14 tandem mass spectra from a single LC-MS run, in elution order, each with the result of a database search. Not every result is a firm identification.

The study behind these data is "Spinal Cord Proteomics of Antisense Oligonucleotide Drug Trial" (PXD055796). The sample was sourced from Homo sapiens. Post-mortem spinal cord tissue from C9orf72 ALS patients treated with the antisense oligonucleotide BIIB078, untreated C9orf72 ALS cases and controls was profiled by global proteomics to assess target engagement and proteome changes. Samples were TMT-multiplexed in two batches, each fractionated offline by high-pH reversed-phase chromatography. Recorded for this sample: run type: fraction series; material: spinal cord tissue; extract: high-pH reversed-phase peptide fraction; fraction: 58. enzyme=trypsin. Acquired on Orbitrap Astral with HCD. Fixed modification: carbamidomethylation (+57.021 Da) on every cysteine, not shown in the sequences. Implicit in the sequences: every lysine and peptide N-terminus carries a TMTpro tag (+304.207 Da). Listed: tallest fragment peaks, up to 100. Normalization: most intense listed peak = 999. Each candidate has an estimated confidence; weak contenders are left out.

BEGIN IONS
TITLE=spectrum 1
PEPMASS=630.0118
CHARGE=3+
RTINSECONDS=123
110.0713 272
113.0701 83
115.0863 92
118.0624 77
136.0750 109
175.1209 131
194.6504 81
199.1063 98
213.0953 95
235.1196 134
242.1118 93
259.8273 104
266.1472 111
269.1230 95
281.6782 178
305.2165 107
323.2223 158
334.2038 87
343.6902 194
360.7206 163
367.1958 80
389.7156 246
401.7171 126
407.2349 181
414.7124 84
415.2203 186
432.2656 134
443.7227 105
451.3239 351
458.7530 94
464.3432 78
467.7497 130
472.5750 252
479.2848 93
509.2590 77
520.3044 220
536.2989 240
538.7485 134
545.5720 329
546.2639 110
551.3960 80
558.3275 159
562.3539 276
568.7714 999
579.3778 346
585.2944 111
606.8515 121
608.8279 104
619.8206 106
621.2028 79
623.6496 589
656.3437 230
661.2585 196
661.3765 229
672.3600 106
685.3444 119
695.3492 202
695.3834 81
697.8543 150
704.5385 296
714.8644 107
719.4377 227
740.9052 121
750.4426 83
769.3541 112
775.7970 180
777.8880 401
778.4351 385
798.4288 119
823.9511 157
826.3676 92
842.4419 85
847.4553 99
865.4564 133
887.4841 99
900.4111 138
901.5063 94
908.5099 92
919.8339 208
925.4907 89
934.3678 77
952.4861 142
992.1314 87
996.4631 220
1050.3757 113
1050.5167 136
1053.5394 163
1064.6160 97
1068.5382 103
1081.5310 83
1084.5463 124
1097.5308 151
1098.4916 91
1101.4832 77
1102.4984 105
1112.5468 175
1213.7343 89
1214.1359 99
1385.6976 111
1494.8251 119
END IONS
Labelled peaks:
451.3239	y1
479.2848	b2
536.2989	b3
778.4351	b5
865.4564	b6
952.4861	b7
1081.5310	b8
562.3539	y2-18
719.4377	y3-17
847.4553	b6-18
1053.5394	a8
305.2165	intact tag
Call: SSGLESSEARQ[Deamidated]K - fair, 70%; alternatively SSGLESSEARQK with an M+1 precursor - speculative, 10%
The extra dalton could be deamidation or an isotope peak.

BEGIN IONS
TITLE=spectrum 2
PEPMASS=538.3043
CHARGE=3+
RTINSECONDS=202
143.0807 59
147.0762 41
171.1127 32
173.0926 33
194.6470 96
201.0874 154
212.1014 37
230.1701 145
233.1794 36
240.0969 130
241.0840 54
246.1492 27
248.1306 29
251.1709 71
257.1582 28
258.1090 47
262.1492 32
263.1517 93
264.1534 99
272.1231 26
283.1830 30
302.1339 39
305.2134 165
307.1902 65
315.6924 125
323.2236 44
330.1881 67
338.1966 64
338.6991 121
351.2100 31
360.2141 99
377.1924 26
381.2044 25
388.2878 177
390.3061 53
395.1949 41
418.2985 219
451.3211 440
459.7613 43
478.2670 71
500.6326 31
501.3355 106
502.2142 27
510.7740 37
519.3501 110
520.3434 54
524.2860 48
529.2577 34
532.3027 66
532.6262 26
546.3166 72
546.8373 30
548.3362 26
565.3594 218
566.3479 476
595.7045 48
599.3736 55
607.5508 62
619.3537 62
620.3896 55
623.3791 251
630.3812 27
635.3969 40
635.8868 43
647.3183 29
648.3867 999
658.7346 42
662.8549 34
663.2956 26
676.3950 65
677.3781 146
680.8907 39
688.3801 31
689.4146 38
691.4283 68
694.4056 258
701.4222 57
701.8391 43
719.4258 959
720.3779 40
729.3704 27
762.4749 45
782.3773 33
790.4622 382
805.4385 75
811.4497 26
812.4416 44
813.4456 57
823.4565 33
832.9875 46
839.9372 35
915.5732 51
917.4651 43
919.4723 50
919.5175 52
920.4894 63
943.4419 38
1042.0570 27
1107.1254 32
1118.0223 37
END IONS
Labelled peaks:
451.3211	y1
566.3479	y2
694.4056	y3
823.4565	y4
418.2985	b1
519.3501	b2
648.3867	b3
719.4258	b4
790.4622	b5
919.5175	b6
548.3362	y2-18
676.3950	y3-18
677.3781	y3-17
805.4385	y4-18
501.3355	b2-18
630.3812	b3-18
701.4222	b4-18
390.3061	a1
620.3896	a3
691.4283	a4
532.3027	parent-18(3+)
532.6262	parent-17(3+)
143.0807	internal-AA
173.0926	internal-EA-28
201.0874	internal-EA
240.0969	internal-EQ-18
258.1090	internal-EQ
272.1231	internal-EAA
302.1339	internal-TEA
305.2134	intact tag
Call: LTEAAEQN[Deamidated]K - good, 95%
Calculated mass: 1611.8965 Da
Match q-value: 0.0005

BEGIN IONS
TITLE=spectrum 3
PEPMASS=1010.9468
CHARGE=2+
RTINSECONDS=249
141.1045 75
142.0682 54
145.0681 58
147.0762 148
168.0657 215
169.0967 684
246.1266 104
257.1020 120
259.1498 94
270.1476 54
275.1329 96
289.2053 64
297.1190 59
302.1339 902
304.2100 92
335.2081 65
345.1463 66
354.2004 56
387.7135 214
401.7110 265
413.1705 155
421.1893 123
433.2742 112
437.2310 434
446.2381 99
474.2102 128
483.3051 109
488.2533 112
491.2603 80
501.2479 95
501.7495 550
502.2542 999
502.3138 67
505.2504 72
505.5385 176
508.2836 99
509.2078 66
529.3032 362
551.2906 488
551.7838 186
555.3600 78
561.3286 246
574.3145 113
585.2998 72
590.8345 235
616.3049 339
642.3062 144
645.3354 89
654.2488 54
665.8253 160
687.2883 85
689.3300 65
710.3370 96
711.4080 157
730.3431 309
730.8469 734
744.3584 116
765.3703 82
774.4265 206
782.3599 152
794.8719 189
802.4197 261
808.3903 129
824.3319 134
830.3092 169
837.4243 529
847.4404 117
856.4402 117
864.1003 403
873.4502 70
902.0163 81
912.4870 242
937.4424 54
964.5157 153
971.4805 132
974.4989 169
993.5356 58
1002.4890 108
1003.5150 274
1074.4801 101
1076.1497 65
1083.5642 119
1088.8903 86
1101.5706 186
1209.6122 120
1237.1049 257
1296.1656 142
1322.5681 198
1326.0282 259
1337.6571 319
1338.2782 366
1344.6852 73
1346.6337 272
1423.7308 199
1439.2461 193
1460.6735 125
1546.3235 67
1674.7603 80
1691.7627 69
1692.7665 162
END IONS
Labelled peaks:
302.1339	y3
529.3032	b2
689.3300	b3
802.4197	b4
873.4502	b5
1002.4890	b6
1101.5706	b7
551.2906	b7(2+)
730.3431	b10(2+)
794.8719	b11(2+)
1083.5642	b7-18
774.4265	a4
974.4989	a6
Call: SHCIAEVENDEMPAD - firm, 99%
Calculated mass: 2019.8838 Da
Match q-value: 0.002

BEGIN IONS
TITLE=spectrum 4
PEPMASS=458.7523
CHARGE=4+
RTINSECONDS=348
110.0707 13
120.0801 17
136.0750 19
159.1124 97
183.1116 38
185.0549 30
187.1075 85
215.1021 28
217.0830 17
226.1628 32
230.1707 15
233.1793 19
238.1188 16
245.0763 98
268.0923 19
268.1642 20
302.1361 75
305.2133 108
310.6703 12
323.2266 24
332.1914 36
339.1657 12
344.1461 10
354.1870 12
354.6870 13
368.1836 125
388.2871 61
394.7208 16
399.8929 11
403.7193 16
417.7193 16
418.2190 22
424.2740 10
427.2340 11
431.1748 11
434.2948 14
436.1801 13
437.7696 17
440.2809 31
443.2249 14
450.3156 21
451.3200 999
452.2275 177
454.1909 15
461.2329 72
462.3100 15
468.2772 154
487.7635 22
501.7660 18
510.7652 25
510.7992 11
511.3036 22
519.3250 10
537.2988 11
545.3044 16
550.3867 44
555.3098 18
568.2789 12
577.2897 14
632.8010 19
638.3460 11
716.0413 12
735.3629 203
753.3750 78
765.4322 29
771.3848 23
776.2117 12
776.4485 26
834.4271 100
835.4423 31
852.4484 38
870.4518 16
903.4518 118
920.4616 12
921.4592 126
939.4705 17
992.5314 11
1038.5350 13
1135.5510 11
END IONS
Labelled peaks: none made
Call: no reliable match

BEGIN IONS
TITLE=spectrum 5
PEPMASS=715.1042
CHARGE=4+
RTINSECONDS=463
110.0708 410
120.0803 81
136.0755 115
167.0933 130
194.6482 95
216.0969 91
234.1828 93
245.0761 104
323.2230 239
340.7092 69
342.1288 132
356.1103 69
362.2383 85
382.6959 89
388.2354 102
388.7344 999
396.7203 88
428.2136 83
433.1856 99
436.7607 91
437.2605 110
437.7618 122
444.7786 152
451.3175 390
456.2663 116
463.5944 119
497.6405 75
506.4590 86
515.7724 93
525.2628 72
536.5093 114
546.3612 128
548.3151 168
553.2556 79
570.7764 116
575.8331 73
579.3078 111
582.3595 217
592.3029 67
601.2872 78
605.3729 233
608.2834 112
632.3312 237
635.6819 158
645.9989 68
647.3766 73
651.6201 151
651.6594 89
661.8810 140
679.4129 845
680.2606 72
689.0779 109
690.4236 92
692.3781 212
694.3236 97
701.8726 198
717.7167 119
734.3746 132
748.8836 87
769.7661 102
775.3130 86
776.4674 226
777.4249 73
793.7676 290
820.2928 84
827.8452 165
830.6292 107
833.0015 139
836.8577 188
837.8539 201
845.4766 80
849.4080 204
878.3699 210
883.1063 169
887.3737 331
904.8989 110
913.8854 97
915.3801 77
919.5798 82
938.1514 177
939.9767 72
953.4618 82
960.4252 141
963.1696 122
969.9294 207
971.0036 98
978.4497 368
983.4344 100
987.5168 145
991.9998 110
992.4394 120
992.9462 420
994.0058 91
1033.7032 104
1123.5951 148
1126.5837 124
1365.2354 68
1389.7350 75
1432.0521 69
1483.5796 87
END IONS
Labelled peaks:
451.3175	y1
582.3595	y2
679.4129	y3
776.4674	y4
388.7344	y4(2+)
437.2605	y5(2+)
939.9767	y14(2+)
362.2383	b1
548.3151	b2
734.3746	b4
849.4080	b5
978.4497	b6
836.8577	b12(2+)
887.3737	b13(2+)
992.4394	b15(2+)
960.4252	b6-18
827.8452	b12-18(2+)
878.3699	b13-18(2+)
983.4344	b15-18(2+)
342.1288	internal-DEP
110.0708	immonium H
437.7618	y5(2+) iso1
992.9462	b15(2+) iso1
Call: GWGEDEPDEESHTPLPPPMK with an M+1 precursor - firm, 99%
Calculated mass: 2855.3933 Da
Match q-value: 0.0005

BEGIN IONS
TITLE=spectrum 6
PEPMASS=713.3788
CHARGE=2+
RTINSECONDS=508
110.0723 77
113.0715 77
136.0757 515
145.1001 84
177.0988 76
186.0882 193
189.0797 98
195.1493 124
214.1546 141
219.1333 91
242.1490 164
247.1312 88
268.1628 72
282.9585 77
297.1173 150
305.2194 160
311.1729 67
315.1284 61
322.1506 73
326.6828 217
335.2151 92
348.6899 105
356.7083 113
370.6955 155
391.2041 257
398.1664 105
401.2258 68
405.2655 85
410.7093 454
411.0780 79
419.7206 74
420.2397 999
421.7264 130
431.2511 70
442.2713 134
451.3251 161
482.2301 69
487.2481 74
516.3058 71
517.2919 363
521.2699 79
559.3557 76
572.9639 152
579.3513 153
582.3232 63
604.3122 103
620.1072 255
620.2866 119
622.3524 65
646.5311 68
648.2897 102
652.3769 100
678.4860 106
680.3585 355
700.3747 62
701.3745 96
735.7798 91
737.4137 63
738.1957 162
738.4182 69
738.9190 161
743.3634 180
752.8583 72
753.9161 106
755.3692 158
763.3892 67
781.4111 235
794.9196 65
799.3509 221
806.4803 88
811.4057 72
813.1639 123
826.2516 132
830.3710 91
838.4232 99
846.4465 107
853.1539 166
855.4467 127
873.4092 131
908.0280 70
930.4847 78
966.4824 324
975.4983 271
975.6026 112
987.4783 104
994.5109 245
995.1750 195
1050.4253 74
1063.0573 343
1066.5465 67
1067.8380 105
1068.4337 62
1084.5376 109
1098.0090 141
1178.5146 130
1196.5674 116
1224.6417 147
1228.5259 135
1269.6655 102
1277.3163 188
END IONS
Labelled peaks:
219.1333	y2
420.2397	b1
517.2919	b2
680.3585	b3
838.4232	b5
966.4824	b6
763.3892	b4-18
136.0757	immonium Y
Call: DPYTGQQISL - firm, 99%
Calculated mass: 1424.7472 Da
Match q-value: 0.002

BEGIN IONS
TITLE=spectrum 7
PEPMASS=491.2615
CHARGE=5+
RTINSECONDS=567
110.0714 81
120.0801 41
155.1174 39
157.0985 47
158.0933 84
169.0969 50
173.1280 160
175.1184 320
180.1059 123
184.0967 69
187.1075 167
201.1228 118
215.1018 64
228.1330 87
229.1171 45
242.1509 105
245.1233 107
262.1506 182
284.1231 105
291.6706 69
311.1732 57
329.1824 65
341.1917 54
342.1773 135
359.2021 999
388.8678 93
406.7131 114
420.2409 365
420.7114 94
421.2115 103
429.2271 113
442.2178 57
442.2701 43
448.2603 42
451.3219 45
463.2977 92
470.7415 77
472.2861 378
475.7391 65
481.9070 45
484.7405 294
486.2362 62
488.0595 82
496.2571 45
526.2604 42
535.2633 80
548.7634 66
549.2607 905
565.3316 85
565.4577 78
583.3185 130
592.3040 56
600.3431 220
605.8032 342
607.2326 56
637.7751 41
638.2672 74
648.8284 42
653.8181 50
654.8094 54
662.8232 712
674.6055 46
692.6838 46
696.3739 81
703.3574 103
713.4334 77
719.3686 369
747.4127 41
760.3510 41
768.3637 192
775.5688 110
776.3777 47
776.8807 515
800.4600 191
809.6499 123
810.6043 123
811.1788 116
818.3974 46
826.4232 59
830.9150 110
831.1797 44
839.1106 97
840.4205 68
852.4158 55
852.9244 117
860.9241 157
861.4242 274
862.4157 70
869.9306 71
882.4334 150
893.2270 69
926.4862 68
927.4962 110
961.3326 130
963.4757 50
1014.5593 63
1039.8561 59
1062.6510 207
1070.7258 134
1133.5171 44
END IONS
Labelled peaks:
175.1184	y1
262.1506	y2
359.2021	y3
180.1059	y3(2+)
472.2861	y4
600.3431	y5
713.4334	y6
800.4600	y7
1014.5593	y9
420.2409	b1
703.3574	b4
840.4205	b5
420.7114	b5(2+)
484.7405	b6(2+)
549.2607	b7(2+)
605.8032	b8(2+)
662.8232	b9(2+)
719.3686	b10(2+)
776.8807	b11(2+)
826.4232	b12(2+)
869.9306	b13(2+)
158.0933	y1-17
245.1233	y2-17
341.1917	y3-18
342.1773	y3-17
228.1330	y4-17(2+)
583.3185	y5-17
291.6706	y5-18(2+)
475.7391	b6-18(2+)
653.8181	b9-18(2+)
768.3637	b11-17(2+)
860.9241	b13-18(2+)
861.4242	b13-17(2+)
169.0969	internal-AP
173.1280	internal-SL-28
187.1075	internal-VS
201.1228	internal-SL
215.1018	internal-DV
229.1171	internal-LD
242.1509	internal-LQ
284.1231	internal-APD
311.1732	internal-SLQ-18
329.1824	internal-SLQ
110.0714	immonium H
421.2115	b5(2+) iso1
Call: DAPDHQELNLDVSLQLPSR with an M+1 precursor - firm, 99%
Calculated mass: 2450.2726 Da
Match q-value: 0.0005

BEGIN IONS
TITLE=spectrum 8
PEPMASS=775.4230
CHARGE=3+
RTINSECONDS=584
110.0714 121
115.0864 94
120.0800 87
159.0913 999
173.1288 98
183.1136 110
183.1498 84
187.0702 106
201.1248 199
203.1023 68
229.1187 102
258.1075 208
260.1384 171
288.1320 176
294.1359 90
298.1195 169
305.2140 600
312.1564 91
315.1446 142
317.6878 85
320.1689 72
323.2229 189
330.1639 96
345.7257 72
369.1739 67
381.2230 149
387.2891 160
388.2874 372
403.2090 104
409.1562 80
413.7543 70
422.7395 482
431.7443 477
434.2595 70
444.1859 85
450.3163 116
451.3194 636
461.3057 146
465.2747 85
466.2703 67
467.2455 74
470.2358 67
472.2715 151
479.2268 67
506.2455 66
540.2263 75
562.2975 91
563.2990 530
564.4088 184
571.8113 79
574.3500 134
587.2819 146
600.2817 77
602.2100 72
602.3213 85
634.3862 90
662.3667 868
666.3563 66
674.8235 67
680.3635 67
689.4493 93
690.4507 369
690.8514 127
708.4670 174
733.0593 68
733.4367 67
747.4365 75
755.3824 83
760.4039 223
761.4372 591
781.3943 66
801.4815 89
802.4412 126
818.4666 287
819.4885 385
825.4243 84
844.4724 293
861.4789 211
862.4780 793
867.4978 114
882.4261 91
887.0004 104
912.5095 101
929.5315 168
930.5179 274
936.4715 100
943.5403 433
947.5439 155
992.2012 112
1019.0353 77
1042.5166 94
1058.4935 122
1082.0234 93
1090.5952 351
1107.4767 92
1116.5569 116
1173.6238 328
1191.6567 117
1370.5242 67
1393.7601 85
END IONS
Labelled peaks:
451.3194	y1
564.4088	y2
690.4507	y4
345.7257	y4(2+)
819.4885	y5
947.5439	y6
434.2595	b1
563.2990	b2
662.3667	b3
761.4372	b4
862.4780	b5
1090.5952	b7
1191.6567	b8
801.4815	y5-18
929.5315	y6-18
930.5179	y6-17
465.2747	y6-18(2+)
844.4724	b5-18
943.5403	b6-18
1173.6238	b8-18
733.4367	a4
173.1288	internal-VT-28
183.1136	internal-S[Dehydrated]L
187.0702	internal-EG
201.1248	internal-VT
229.1187	internal-EV
258.1075	internal-QE
260.1384	internal-TW-28
288.1320	internal-TW
312.1564	internal-TVE-18
315.1446	internal-WQ
330.1639	internal-TVE
369.1739	internal-EGS[Dehydrated]L
444.1859	internal-WQE
159.0913	immonium W
305.2140	intact tag
Call: EEVVTVETWQEGS[Dehydrated]LK - fair, 80%; alternatively EEVVTVETWQE[Dehydrated]GSLK - speculative, 5%
The peaks do not settle the modification site.

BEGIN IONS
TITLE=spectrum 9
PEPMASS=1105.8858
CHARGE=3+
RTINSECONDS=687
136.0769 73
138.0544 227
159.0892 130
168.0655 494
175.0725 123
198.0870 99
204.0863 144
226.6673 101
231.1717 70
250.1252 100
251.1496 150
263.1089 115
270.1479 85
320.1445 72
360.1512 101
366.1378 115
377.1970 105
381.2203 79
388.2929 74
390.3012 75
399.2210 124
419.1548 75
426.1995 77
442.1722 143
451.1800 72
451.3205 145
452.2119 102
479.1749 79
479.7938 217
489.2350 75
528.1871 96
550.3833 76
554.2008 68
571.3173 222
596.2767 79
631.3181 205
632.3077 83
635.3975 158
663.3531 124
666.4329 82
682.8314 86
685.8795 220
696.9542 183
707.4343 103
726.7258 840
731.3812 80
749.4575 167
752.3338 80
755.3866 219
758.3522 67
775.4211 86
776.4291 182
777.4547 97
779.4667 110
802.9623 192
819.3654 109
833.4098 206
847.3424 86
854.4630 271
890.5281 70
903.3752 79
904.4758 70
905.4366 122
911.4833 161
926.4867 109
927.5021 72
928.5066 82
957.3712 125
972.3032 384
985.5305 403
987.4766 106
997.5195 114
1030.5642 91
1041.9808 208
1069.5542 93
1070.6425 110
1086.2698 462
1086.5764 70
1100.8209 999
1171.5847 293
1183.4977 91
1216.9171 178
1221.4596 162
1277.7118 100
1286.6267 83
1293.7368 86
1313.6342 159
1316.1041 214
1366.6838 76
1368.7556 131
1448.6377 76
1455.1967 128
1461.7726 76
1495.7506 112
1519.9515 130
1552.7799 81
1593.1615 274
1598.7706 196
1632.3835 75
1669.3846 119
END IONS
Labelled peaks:
451.3205	y1
707.4343	y4
985.5305	y6
1086.5764	y7
1461.7726	y10
731.3812	y10(2+)
755.3866	b4
854.4630	b5
911.4833	b6
1495.7506	b11
1552.7799	b12
1069.5542	y7-17
136.0769	immonium Y
Call: GTYEVGLEDNIGSNTEVFTYN[Deamidated]AANK - good, 85%
Calculated mass: 3314.6440 Da
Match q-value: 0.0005

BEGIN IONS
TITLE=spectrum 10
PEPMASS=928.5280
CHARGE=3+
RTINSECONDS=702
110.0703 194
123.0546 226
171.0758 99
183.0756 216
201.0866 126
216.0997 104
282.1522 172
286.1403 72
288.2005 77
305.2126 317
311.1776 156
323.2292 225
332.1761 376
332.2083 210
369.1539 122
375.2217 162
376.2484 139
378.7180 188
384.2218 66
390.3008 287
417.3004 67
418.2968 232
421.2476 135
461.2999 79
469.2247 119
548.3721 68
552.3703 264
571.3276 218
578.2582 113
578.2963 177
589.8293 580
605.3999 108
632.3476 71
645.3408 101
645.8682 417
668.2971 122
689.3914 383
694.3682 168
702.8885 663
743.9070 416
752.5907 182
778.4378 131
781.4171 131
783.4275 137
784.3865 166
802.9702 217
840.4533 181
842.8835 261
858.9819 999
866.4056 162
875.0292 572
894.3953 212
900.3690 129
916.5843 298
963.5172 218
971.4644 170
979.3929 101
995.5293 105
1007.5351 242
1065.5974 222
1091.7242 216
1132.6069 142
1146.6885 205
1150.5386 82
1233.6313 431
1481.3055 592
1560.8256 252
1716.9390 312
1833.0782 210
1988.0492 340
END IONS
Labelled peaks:
552.3703	y2
783.4275	y4
840.4533	y5
418.2968	b1
645.8682	b9(2+)
702.8885	b10(2+)
1716.9390	b13
858.9819	b13(2+)
1065.5974	y17-17(2+)
694.3682	b10-17(2+)
743.9070	b11-17(2+)
390.3008	a1
469.2247	internal-MSHL
110.0703	immonium H
305.2126	intact tag
Call: IMSHLGPHLNVVNLLGACTK with an M+1 precursor - tentative, 60%

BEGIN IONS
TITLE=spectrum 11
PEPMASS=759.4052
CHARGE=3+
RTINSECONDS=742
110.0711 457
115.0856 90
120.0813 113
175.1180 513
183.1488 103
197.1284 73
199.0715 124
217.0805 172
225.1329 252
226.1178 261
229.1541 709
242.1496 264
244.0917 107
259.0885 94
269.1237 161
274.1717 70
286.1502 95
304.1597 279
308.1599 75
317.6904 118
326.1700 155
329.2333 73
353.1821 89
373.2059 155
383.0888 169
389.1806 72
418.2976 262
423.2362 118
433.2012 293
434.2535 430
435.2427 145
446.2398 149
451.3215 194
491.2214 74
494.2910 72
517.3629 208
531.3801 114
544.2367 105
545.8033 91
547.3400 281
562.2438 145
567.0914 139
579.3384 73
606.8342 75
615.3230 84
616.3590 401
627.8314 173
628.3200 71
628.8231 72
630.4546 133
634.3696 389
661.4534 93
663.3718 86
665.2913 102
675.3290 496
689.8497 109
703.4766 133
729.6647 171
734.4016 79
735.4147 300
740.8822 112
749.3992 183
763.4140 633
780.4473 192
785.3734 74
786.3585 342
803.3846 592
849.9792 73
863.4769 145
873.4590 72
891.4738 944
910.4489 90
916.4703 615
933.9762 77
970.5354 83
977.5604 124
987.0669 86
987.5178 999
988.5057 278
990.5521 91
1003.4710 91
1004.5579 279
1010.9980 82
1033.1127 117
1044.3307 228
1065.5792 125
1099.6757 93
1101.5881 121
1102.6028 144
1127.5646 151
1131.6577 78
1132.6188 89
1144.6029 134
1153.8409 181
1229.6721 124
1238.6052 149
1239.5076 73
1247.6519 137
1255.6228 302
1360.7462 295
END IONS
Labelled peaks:
175.1180	y1
304.1597	y2
433.2012	y3
562.2438	y4
675.3290	y5
803.3846	y6
916.4703	y7
987.5178	y8
434.2535	b1
547.3400	b2
634.3696	b3
763.4140	b4
891.4738	b5
1004.5579	b6
1360.7462	b9
286.1502	y2-18
544.2367	y4-18
785.3734	y6-18
786.3585	y6-17
1255.6228	y10-17
627.8314	y10-18(2+)
628.3200	y10-17(2+)
616.3590	b3-18
873.4590	b5-18
735.4147	a4
863.4769	a5
199.0715	internal-SE-18
217.0805	internal-SE
242.1496	internal-QI
628.8231	y10-17(2+) iso1
Call: ELSEQIQ[Deamidated]RALQLEEER - good, 85%
Calculated mass: 2275.1980 Da

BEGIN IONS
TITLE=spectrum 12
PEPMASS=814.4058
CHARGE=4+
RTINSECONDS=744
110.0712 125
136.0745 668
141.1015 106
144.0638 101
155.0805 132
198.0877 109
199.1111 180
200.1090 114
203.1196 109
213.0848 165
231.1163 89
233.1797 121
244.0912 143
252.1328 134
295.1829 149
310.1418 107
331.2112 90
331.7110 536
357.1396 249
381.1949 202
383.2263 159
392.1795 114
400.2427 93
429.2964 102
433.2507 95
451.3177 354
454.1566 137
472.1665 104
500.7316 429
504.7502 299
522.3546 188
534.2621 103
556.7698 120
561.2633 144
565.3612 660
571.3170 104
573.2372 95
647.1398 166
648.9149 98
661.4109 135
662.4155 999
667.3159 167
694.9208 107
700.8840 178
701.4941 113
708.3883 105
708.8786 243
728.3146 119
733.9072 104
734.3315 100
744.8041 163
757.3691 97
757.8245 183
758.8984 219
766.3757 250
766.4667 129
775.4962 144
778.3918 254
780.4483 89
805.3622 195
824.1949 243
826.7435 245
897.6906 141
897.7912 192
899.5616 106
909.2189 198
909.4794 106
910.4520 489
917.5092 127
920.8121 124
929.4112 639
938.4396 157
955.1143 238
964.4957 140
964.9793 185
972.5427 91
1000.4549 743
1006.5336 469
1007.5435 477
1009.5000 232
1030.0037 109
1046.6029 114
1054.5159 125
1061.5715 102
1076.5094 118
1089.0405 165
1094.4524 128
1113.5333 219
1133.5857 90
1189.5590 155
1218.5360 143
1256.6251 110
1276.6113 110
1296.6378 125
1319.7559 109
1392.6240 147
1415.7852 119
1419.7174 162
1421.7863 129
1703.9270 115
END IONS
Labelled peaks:
451.3177	y1
565.3612	y3
662.4155	y4
331.7110	y4(2+)
775.4962	y5
700.8840	y12(2+)
757.3691	b4
929.4112	b6
1000.4549	b7
1113.5333	b8
1276.6113	b9
244.0912	internal-GDA
357.1396	internal-PDGS
383.2263	internal-PATL
392.1795	internal-LYD
136.0745	immonium Y
Call: DSYSGDALYDLYADPDGSPATLPGGK with an M+1 precursor - good, 90%
Calculated mass: 3252.5960 Da
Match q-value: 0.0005

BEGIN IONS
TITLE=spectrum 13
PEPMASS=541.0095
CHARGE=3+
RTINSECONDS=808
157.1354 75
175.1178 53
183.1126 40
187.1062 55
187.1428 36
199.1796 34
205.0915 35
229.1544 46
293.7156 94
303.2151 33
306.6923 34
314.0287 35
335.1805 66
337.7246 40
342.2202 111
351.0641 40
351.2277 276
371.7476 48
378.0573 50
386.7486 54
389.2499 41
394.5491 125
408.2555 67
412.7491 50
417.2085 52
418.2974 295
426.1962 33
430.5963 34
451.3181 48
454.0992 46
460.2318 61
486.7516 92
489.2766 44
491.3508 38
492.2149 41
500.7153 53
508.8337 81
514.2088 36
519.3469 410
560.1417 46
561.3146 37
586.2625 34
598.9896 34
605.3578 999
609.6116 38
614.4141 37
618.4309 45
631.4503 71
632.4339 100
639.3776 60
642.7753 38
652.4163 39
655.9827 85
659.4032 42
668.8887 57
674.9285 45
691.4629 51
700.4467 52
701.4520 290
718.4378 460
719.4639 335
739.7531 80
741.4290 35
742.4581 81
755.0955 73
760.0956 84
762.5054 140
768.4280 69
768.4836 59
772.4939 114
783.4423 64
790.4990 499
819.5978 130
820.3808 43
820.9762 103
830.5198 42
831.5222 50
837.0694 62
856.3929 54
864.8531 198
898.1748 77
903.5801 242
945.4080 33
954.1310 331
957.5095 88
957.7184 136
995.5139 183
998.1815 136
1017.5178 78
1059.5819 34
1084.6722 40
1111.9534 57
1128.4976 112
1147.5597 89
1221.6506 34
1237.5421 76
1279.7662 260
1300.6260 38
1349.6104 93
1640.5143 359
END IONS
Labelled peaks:
451.3181	y1
605.3578	y3
718.4378	y4
831.5222	y5
418.2974	b1
519.3469	b2
632.4339	b3
719.4639	b4
790.4990	b5
903.5801	b6
1084.6722	y8-18
614.4141	b3-18
701.4520	b4-18
772.4939	b5-18
491.3508	a2
691.4629	a4
762.5054	a5
Call: LTLSALLD[Dehydrated]GK - fair, 70%; alternatively LTLSALID[Dehydrated]GK - speculative, 20%
These differ only by I and L, which have the same mass.

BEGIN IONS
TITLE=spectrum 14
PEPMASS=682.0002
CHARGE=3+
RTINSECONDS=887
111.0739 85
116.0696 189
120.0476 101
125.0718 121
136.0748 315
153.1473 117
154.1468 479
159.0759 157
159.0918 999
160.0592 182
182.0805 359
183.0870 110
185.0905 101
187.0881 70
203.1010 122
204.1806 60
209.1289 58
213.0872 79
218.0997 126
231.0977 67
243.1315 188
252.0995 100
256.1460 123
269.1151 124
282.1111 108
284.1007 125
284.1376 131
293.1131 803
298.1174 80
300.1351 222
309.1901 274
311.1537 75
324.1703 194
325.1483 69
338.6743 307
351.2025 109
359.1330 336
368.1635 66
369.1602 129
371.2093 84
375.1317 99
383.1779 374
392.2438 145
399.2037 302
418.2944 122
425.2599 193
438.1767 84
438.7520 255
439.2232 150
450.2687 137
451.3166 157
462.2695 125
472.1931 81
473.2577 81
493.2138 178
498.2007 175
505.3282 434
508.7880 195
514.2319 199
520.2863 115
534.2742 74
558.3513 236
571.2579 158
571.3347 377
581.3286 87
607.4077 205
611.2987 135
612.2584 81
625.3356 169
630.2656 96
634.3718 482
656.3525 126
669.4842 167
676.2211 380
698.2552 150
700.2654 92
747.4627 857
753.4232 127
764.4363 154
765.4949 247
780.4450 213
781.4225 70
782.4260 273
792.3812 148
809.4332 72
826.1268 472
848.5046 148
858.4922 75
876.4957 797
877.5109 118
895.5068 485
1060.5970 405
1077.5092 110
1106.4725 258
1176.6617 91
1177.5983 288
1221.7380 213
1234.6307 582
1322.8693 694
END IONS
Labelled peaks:
182.0805	y1
392.2438	b1
505.3282	b2
634.3718	b3
747.4627	b4
876.4957	b5
1177.5983	b7
1234.6307	b8
293.1131	y2-18
858.4922	b5-18
848.5046	a5
300.1351	internal-PMA
359.1330	internal-WDG
399.2037	internal-PMAV
136.0748	immonium Y
159.0918	immonium W
Call: SIELEWDGPMAVTEY - firm, 99%
Calculated mass: 2042.9831 Da
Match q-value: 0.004